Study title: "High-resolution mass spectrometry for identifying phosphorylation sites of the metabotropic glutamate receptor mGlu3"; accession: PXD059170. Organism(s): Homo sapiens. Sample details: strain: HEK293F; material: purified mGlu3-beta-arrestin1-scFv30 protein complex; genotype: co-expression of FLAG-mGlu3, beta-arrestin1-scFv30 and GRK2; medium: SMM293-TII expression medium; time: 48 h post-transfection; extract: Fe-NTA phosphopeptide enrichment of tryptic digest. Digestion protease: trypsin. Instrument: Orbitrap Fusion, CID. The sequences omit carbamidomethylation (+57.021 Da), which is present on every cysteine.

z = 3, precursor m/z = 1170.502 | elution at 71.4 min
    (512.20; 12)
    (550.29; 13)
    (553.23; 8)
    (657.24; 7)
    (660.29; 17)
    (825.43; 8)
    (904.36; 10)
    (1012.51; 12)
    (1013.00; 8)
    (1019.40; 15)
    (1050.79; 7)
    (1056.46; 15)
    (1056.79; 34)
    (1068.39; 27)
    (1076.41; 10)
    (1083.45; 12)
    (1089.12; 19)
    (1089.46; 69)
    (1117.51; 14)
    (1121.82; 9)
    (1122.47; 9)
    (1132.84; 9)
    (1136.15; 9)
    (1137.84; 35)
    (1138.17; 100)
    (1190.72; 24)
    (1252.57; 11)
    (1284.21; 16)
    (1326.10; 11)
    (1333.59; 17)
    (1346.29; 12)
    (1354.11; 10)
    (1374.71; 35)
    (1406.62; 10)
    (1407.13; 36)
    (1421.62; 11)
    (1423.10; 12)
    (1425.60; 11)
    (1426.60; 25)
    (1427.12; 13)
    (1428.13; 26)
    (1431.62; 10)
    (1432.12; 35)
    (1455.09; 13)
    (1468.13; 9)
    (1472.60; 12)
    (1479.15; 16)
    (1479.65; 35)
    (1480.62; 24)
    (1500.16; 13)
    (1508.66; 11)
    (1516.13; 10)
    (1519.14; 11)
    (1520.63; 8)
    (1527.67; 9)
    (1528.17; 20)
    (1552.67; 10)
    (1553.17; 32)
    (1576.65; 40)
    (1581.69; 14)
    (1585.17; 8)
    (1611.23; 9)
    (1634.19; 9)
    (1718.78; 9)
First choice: MLPHAPGVQMQAIPEDAVHEDS[+79.9663]GDEDGEDPDK
Chance of being right: 60%
Observed mass: 3508.484 Da
What each peak is:
* 660.29 = y6
* 904.36 = y8
* 1076.41 = y10
* 1068.39 = y19++
* 1480.62 = y27++
* 1516.13 = y28++
* 1089.12 = y30+++
* 550.29 = b5
* 1374.71 = b13
* 1425.60 = b26++
* 1019.40 = y19-H3PO4++
* 1431.62 = y27-H3PO4++
* 1137.84 = precursor-H3PO4+++
* 1089.46 = y30+++ isotope
* 1138.17 = precursor-H3PO4+++ isotope